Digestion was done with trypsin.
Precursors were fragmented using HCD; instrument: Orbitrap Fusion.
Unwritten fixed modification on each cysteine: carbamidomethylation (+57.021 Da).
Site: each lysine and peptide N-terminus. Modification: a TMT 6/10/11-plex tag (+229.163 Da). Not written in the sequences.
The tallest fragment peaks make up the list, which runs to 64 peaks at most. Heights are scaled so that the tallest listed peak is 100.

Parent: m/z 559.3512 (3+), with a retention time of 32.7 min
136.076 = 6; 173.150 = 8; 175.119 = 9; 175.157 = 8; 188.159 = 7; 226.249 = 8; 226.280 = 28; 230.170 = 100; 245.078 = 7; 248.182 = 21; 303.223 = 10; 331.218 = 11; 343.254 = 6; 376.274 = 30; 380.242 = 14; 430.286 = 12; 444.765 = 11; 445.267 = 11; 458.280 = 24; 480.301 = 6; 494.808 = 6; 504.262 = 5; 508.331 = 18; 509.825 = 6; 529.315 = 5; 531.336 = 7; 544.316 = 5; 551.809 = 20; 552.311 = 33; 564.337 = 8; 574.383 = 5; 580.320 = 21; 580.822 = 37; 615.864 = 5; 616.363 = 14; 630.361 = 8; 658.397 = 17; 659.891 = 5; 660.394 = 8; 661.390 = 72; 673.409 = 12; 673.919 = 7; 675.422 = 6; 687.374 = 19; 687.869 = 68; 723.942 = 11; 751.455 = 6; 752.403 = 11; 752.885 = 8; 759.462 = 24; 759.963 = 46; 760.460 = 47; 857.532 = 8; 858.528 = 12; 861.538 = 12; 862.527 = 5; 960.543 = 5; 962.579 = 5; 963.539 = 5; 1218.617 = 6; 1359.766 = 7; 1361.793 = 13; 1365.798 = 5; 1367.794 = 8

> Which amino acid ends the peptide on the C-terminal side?
It is lysine (K).

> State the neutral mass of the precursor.
By the relation M = (m/z − 1.00728) × 3, M is 1675.032 Da.

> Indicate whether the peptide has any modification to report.
No.

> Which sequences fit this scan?
TVEVKPGMK
Confidence: 0.99
Close rivals: none in contention

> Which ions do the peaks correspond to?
{"tag ion": 230.170, "y4": 661.390, "y1": 376.274, "b5++": 508.331, "b4": 658.397, "b2": 430.286, "b1": 331.218, "a1": 303.223, "y3": 564.337, "a3": 531.336, "y5++": 509.825}

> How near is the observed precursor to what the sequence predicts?
Calculation gives m/z 559.3510, hence an error of +0.4 ppm.